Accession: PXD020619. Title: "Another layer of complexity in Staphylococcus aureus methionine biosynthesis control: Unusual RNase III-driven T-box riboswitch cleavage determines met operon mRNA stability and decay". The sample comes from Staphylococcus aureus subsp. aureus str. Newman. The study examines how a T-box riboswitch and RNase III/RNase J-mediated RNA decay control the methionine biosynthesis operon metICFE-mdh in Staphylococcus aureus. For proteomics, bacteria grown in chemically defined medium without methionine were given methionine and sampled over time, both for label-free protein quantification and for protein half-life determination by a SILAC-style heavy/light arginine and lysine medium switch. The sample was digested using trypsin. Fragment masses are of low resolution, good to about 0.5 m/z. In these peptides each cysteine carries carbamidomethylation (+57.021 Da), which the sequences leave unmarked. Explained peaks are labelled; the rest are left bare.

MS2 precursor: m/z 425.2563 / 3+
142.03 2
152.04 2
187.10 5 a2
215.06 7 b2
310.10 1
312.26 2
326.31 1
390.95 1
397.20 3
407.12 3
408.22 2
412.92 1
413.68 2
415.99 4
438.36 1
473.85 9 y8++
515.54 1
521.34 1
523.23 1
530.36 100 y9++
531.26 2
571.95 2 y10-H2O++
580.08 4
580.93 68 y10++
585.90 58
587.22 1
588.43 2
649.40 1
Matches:
1) LTIALIKENMK [99%]
Elemental formula: C57H104N14O16S; Calculated monoisotopic mass: 1272.7475 Da; Explained intensity: 67%; Bond coverage: 3 of 10; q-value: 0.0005; Protein: Ribonuclease J 2 (rnj2, Q99UJ7); Measured neutral mass: 1272.747 Da; Order taken from the database: A4-K11